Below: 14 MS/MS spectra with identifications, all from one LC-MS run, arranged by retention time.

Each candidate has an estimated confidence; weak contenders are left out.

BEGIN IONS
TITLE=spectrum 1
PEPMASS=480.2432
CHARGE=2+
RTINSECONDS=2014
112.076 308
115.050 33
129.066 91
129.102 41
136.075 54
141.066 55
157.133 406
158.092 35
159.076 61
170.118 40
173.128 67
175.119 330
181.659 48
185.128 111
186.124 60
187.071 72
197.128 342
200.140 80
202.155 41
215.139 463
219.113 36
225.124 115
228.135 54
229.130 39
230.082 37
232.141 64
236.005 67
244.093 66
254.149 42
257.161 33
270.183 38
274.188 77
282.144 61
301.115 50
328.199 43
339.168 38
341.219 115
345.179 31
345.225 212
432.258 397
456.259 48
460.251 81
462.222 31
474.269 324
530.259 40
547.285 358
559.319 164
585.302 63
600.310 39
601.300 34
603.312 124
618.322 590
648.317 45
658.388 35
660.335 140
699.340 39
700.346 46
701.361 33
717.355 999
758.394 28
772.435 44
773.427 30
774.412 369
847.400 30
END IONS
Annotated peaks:
175.119	y_1 +R
274.188	y_2 +V
345.225	y_3 +A
474.269	y_4 +E
603.312	y_5 +E
660.335	y_6 +G
717.355	y_7 +G
158.092	y_1-NH3
257.161	y_2-NH3
328.199	y_3-NH3
456.259	y_4-H2O
585.302	y_5-H2O
699.340	y_7-H2O
225.124	b_2-H2O
282.144	b_3-H2O
339.168	b_4-H2O
215.139	a_2
228.135	internal IGG
244.093	internal GGE
Sequence: EIGGEEAVR
P(correct): 99%
Mods: none
Bond coverage: 7 of 8
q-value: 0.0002
Apparently also in the isolation window: GENVVVEGR (2+), giving b_2 187.071, y_2 232.141, b_3 301.115, y_4 460.251, y_5 559.319, y_6 658.388, y_7 772.435

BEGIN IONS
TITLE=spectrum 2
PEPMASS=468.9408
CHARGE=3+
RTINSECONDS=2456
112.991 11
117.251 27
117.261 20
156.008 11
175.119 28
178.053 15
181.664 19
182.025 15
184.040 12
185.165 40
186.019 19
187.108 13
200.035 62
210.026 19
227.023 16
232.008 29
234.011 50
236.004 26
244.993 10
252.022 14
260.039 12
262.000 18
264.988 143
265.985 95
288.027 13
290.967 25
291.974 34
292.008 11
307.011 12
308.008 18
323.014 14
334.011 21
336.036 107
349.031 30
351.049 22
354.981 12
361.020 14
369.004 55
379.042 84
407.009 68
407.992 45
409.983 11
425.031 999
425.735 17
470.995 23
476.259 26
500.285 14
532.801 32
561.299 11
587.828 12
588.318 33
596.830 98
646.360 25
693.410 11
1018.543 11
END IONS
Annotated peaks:
175.119	y_1 +R
500.285	y_4 +PVE
425.735	y_7++ +GHR
476.259	y_8++ +T
532.801	y_9++ +L
596.830	y_10++ +Q
646.360	y_11++ +V
587.828	y_10-H2O++
588.318	y_10-NH3++
185.165	a_2
Sequence: LVQLTGHRPVER
P(correct): 90%
Mods: none
Bond coverage: 7 of 11
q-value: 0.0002

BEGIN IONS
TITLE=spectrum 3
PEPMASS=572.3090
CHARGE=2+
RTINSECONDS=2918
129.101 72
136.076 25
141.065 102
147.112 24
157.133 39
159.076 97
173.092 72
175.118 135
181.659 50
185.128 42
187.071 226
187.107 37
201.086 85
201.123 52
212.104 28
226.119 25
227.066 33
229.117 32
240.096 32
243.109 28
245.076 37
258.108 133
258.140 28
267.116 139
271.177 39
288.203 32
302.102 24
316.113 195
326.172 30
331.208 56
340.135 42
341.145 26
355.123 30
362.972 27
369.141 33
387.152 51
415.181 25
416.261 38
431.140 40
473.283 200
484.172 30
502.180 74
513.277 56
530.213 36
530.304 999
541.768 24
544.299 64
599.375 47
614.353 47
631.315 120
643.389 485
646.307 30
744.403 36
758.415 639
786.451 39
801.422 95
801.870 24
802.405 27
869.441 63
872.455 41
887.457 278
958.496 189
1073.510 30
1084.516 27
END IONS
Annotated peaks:
175.118	y_1 +R
331.208	y_3 +GV
631.315	y_7
744.403	y_8 +L
801.422	y_9 +G
872.455	y_10 +A
185.128	b_2 +LA
157.133	a_2
Sequence: LASAGLGGADGVR
P(correct): 90%
Mods: none
Bond coverage: 7 of 12
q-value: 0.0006
Apparently also in the isolation window: ADAEDLGGGAIR (2+), giving b_2 187.071, b_3 258.108, y_2 288.203, b_4 387.152, y_4 416.261, y_5 473.283, b_5 502.180, y_6 530.304, y_7 643.389, y_8 758.415, y_9 887.457, y_10 958.496

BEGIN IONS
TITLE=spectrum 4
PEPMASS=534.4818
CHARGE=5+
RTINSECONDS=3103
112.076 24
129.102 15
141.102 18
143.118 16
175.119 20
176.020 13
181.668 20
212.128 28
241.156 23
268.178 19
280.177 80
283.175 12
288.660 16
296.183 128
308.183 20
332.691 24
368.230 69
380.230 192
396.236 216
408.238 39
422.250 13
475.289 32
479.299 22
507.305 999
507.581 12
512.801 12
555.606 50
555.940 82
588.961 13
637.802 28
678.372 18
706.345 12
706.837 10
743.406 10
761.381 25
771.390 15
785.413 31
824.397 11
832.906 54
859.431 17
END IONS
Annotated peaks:
175.119	y_1 +R
785.413	y_6
637.802	y_11++
706.345	y_12++ +H
832.906	y_15++ +PGV
555.606	y_15+++
332.691	b_6++
824.397	y_15-NH3++
288.660	b_5-NH3++
555.940	y_15+++ isotope
Sequence: KIVHDAVAAVPGVHSESEGVEPERR
P(correct): 90%
Mods: none
Bond coverage: 6 of 24
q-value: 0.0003

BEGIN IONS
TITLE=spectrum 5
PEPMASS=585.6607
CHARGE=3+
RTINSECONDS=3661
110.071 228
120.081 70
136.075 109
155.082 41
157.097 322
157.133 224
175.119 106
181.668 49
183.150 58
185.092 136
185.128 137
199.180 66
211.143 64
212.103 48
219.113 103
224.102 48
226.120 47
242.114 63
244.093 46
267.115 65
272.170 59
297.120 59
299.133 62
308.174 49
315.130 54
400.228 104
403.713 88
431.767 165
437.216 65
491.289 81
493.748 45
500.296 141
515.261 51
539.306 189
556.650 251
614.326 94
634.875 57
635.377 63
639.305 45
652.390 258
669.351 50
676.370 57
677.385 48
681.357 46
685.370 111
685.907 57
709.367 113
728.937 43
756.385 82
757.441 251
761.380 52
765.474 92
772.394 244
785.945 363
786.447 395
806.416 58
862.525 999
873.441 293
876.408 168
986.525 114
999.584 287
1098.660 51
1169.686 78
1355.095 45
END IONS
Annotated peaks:
175.119	y_1 +R
539.306	y_5
652.390	y_6 +L
765.474	y_7 +L
862.525	y_8 +P
431.767	y_8++
999.584	y_9 +H
500.296	y_9++
1098.660	y_10 +V
1169.686	y_11 +A
757.441	y_15++
785.945	y_16++ +G
556.650	y_17+++ +P
185.092	b_2 +SP
242.114	b_3 +G
299.133	b_4 +G
756.385	b_9
224.102	b_3-H2O
639.305	b_8-H2O
157.097	a_2
155.082	internal PG
183.150	internal PL-CO
211.143	internal PL
212.103	internal PGG
308.174	internal AVH
110.071	immonium H
786.447	y_16++ isotope
Sequence: SPGGSTVAVHPLLGAHVR
P(correct): 99%
Mods: none
Bond coverage: 12 of 17
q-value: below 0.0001
Apparently also in the isolation window: ALLTSAVDQPR (2+), giving b_2 185.128, y_2 272.170, y_3 400.228, y_4 515.261, y_5 614.326, y_7 772.394, y_8 873.441, y_9 986.525

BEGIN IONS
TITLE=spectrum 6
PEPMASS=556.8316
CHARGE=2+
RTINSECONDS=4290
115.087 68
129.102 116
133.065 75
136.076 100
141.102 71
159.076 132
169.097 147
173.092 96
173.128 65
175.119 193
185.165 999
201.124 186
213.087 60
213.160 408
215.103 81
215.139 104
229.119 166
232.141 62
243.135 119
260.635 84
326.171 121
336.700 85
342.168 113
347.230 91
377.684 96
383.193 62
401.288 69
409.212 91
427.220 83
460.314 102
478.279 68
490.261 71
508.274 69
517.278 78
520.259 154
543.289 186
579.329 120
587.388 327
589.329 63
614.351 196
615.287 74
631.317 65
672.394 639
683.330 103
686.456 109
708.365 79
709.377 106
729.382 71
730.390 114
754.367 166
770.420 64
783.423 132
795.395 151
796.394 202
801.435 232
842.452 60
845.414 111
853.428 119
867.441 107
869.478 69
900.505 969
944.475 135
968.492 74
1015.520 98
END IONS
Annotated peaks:
347.230	y_3 +TVK
460.314	y_4 +L
672.394	y_6 +PD
336.700	y_6++
801.435	y_7 +E
900.505	y_8 +V
213.160	b_2 +VI
129.102	y_1-H2O
783.423	y_7-H2O
185.165	a_2
326.171	internal VEP
427.220	internal PDLT
Sequence: VIVEPDLTVK
P(correct): 99%
Mods: none
Bond coverage: 5 of 9
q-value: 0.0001

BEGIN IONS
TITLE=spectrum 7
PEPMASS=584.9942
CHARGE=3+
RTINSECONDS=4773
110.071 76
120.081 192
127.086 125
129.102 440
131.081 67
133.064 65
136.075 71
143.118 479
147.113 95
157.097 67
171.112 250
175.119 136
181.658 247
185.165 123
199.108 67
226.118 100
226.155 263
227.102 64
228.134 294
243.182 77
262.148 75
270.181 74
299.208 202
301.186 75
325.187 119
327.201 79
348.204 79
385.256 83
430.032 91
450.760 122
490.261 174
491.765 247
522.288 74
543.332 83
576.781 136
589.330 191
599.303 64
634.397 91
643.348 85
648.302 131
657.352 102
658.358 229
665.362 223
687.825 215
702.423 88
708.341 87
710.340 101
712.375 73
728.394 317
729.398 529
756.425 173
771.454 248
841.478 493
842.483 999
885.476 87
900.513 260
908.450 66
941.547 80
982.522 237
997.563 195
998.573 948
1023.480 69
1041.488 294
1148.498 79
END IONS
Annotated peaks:
175.119	y_1 +R
385.256	y_3 +PL
643.348	y_5 +EE
756.425	y_6 +L
885.476	y_7 +E
982.522	y_8 +P
491.765	y_8++
665.362	y_11++ +PIH
634.397	b_6
771.454	b_7 +H
997.563	b_9 +PE
348.204	internal PIH
110.071	immonium H
Sequence: [-17.0265]-QAIKPIHPELEEPLR
P(correct): 99%
Mods: cyclisation to pyroglutamate on the N-terminus
Bond coverage: 8 of 14
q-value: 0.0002
Apparently also in the isolation window: AVGVLADLQGPK (2+), giving y_1 147.113, b_2 171.112, b_3 228.134, y_3 301.186, b_4 327.201, y_7 728.394, y_8 841.478

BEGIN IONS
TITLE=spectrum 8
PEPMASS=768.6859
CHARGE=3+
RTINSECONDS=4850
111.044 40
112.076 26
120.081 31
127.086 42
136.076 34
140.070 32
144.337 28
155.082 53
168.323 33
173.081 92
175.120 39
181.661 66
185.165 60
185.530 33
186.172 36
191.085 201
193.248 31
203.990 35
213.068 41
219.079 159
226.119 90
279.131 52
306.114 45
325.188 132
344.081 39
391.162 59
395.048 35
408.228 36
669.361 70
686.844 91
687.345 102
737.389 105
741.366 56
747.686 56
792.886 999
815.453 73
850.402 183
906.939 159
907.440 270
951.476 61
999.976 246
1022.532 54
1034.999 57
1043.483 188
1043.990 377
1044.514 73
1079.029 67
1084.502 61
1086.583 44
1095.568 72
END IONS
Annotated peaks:
175.120	y_1 +R
815.453	y_7
408.228	y_7++
686.844	y_12++
792.886	y_14++ +PD
850.402	y_15++ +D
906.939	y_16++ +L
999.976	y_18++ +GE
1043.483	y_19++ +S
219.079	b_2 +M[+15.9949]A
306.114	b_3 +S
155.082	b_2-CH4SO
191.085	a_2
687.345	y_12++ isotope
907.440	y_16++ isotope
1043.990	y_19++ isotope
Sequence: M[+15.9949]ASGELDPDELAEDEANGLRR
P(correct): 90%
Mods: oxidation on M1
Bond coverage: 8 of 20
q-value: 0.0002

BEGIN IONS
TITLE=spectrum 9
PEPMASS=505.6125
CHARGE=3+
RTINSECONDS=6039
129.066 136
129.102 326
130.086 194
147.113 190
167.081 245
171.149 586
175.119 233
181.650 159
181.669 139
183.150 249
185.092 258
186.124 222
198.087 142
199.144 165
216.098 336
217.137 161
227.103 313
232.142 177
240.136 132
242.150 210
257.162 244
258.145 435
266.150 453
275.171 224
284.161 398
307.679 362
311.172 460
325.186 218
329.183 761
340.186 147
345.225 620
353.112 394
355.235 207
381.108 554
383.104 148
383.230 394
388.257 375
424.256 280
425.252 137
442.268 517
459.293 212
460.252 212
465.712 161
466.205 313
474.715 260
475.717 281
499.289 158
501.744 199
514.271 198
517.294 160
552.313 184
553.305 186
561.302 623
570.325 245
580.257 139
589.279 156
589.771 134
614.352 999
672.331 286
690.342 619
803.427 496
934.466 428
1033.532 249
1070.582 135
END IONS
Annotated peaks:
175.119	y_1 +R
232.142	y_2 +G
345.225	y_3 +L
460.252	y_4 +D
561.302	y_5 +T
690.342	y_6 +E
803.427	y_7 +L
934.466	y_8 +M
1033.532	y_9 +V
199.144	b_2 +VV
383.230	b_4 +PS
672.331	y_6-H2O
171.149	a_2
355.235	a_4
266.150	internal VPS-H2O
284.161	internal VPS
514.271	internal PSVVM
Sequence: VVPSVVMLETDLGR
P(correct): 99%
Mods: none
Bond coverage: 11 of 13
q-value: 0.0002

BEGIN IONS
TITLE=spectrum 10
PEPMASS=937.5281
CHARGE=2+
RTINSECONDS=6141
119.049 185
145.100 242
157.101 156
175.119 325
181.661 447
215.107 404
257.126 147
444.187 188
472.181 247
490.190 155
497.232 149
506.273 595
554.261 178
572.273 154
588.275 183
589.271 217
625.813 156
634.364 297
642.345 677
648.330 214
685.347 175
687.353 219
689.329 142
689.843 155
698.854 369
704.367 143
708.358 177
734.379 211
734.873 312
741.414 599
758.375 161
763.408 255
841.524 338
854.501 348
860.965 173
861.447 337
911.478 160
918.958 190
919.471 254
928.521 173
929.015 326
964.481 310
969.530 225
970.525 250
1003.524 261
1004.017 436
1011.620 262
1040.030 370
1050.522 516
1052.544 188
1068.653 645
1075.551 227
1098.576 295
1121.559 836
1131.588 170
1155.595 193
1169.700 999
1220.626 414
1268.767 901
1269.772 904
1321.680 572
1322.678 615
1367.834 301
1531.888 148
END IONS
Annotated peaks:
175.119	y_1 +R
841.524	y_9
1068.653	y_12 +GGL
1169.700	y_13 +T
1268.767	y_14 +V
1367.834	y_15 +V
257.126	b_3 +QGA
490.190	b_5-NH3
588.275	b_6-H2O
928.521	parent-H2O++
929.015	parent-NH3++
1269.772	y_14 isotope
Sequence: QGASYVVTGGLGGLGLVVAR
P(correct): 90%
Mods: none
Bond coverage: 7 of 19
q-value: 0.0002
Apparently also in the isolation window: KGDEVIVLDEGSATALAAGLDGTQLTVASAEEKPYAR (4+), giving y_4 506.273, y_5 634.364, b_6 642.345, b_7 741.414, y_6 763.408, b_8 854.501, b_9 969.530, y_9 1050.522, y_10 1121.559, b_11 1155.595, y_11 1220.626, y_12 1321.680

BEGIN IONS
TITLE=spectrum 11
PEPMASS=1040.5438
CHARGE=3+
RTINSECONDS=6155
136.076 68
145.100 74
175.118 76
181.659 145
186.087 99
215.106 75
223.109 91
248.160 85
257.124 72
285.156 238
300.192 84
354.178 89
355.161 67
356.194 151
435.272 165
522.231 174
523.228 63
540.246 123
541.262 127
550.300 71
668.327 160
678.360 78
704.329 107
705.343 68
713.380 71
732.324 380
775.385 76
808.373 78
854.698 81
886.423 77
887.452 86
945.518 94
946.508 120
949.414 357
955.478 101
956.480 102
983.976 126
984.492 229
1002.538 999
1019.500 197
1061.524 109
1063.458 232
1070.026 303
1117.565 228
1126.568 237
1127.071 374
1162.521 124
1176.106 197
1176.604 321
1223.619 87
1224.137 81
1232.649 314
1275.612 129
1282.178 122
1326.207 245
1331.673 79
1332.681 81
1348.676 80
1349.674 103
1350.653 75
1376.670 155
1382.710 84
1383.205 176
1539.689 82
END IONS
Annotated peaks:
175.118	y_1 +R
435.272	y_3 +FI
550.300	y_4 +D
678.360	y_5 +Q
945.518	y_8 +PGL
1002.538	y_9 +G
1117.565	y_10 +D
955.478	y_17++
983.976	y_18++ +G
1019.500	y_19++ +A
1070.026	y_20++ +T
1126.568	y_21++ +I
1176.106	y_22++ +V
1232.649	y_23++ +L
1282.178	y_24++ +V
1382.710	y_26++ +NS
285.156	b_3 +VGQ
356.194	b_4 +A
1061.524	y_20-NH3++
1224.137	y_23-NH3++
540.246	b_6-NH3
186.087	internal GQ
257.124	internal GQA
300.192	internal SVL
1127.071	y_21++ isotope
1176.604	y_22++ isotope
1383.205	y_26++ isotope
Sequence: VGQANSVLVITAGPHTDQTLDGPGLQDFIR
P(correct): 99%
Mods: none
Bond coverage: 17 of 29
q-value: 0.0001

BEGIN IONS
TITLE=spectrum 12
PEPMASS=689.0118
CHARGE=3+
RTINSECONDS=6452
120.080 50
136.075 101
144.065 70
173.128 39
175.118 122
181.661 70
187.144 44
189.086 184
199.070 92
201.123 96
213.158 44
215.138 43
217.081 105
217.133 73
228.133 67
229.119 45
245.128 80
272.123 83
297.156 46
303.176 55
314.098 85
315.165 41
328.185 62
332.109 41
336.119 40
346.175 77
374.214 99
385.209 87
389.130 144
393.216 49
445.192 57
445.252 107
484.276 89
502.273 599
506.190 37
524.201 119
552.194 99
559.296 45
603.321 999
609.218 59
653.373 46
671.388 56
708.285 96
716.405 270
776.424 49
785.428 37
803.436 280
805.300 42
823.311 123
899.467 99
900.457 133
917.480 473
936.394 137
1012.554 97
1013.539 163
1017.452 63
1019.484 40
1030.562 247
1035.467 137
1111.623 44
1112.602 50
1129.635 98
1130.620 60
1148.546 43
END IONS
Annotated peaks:
175.118	y_1 +R
303.176	y_2 +Q
374.214	y_3 +A
445.252	y_4 +A
502.273	y_5 +G
603.321	y_6 +T
716.405	y_7 +L
803.436	y_8 +S
917.480	y_9 +N
1030.562	y_10 +L
1129.635	y_11 +V
217.081	b_2 +DT
332.109	b_3 +D
389.130	b_4 +G
552.194	b_5 +Y
609.218	b_6 +G
708.285	b_7 +V
823.311	b_8 +D
936.394	b_9 +I
1035.467	b_10 +V
1148.546	b_11 +L
785.428	y_8-H2O
393.216	y_8-H2O++
899.467	y_9-H2O
900.457	y_9-NH3
1012.554	y_10-H2O
1013.539	y_10-NH3
1111.623	y_11-H2O
1112.602	y_11-NH3
199.070	b_2-H2O
314.098	b_3-H2O
805.300	b_8-H2O
1017.452	b_10-H2O
189.086	a_2
524.201	a_5
173.128	internal SL-CO
187.144	internal LT-CO
201.123	internal SL
213.158	internal IV
215.138	internal LT
228.133	internal LN
229.119	internal DI
272.123	internal GVD
297.156	internal LNS-H2O
315.165	internal LNS
328.185	internal VDI
336.119	internal DGY
385.209	internal GVDI
136.075	immonium Y
Sequence: DTDGYGVDIVLNSLTGAAQR
P(correct): 99%
Mods: none
Bond coverage: 18 of 19
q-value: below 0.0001

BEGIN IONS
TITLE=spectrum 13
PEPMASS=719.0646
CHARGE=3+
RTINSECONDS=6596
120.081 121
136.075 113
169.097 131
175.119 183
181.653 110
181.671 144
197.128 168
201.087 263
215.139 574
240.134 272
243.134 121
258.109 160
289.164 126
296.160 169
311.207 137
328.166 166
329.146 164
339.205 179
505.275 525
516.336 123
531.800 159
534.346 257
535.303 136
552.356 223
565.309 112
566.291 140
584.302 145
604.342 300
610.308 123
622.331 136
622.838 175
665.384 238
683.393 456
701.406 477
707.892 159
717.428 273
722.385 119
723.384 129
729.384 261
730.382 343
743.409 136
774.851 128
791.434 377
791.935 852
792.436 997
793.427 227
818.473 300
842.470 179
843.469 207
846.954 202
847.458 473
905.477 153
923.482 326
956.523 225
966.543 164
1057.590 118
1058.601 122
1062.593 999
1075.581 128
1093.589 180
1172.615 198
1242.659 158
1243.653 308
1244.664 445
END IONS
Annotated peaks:
175.119	y_1 +R
505.275	y_5
604.342	y_6 +V
717.428	y_7 +L
818.473	y_8 +T
1062.593	y_10 +PF
531.800	y_10++
584.302	b_7
923.482	b_10 +PLE
1093.589	b_12 +VA
566.291	b_7-H2O
905.477	b_10-H2O
1075.581	b_12-H2O
120.081	immonium F
Sequence: GPGATSIPLEVAPFTLVGATTR
P(correct): 90%
Mods: none
Bond coverage: 8 of 21
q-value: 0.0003

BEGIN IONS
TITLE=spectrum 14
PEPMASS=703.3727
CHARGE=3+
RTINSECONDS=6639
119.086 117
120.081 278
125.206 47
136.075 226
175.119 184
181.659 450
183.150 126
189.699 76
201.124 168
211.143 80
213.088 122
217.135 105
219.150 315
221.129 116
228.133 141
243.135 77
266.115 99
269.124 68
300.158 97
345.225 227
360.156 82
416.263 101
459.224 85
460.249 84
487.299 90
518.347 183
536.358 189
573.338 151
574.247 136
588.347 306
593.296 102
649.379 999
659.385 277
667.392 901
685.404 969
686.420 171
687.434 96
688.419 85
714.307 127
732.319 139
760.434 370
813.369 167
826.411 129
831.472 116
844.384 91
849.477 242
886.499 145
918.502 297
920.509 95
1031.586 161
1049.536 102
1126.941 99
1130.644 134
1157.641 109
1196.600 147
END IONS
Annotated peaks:
175.119	y_1 +R
416.263	y_3 +IQ
487.299	y_4 +A
588.347	y_5 +T
659.385	y_6 +A
760.434	y_7 +T
831.472	y_8 +A
918.502	y_9 +S
1031.586	y_10 +L
219.150	a_2
360.156	internal PFD
459.224	internal VPFD
574.247	internal PFDVD
120.081	immonium F
Sequence: FVPFDVDASVLSATATAIQR
P(correct): 99%
Mods: none
Bond coverage: 9 of 19
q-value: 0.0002
Apparently also in the isolation window: VQFQSGGANSPALYLLDGLR (3+), giving b_2 228.133, y_3 345.225, y_4 460.249, y_5 573.338, y_6 686.420

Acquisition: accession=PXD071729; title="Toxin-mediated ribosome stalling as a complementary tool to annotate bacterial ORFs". Organism(s): Mycobacterium tuberculosis H37Rv. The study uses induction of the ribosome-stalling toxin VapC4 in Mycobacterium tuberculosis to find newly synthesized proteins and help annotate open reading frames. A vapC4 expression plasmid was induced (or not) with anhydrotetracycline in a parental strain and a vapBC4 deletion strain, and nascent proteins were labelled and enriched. Digestion enzyme: trypsin. The peptides were measured on Orbitrap Eclipse.